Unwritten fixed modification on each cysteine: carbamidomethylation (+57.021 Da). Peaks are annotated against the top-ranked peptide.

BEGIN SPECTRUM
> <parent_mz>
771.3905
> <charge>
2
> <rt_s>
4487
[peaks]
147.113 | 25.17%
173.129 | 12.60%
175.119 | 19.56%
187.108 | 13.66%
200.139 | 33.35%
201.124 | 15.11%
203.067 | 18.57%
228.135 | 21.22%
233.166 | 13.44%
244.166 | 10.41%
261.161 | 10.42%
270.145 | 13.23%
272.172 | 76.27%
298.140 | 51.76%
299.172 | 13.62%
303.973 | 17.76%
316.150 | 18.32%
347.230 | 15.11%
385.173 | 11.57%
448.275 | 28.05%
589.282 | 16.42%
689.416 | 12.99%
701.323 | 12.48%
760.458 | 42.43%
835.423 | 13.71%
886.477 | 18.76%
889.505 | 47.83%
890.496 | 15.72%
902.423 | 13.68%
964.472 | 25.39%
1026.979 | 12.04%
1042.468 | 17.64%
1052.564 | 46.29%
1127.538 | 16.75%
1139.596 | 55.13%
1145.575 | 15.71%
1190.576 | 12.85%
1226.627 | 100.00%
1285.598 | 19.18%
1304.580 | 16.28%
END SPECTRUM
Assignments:
147.113  y1
347.230  y3
448.275  y4
689.416  y6
760.458  y7
889.505  y8
1052.564  y9
1139.596  y10
1226.627  y11
203.067  b2
316.150  b3
298.140  b3-18
385.173  b4-18
173.129  SI-28 internal
201.124  SI internal
Assignment: DSISSYEAQITSLK, probability 99%
PTMs: none | Calculated mass: 1540.7621 Da | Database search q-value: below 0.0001 | Source protein: Rab GTPase-binding effector protein 2 (RABEP2, A4FUG8) | Neutral mass: 1540.766 Da

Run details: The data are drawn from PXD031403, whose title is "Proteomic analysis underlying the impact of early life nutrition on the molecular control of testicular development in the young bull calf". The biological material was derived from Bos taurus. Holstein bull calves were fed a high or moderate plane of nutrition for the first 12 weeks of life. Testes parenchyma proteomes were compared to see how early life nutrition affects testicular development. Testis tissue homogenized, digested with PreOmics iST kit; label-free DDA on Q Exactive HF-X with M-Class UPLC, C18 column, 85 min gradient. Sample conditions: material: testes parenchyma. Proteolytic enzyme: trypsin. Acquired with HCD fragmentation.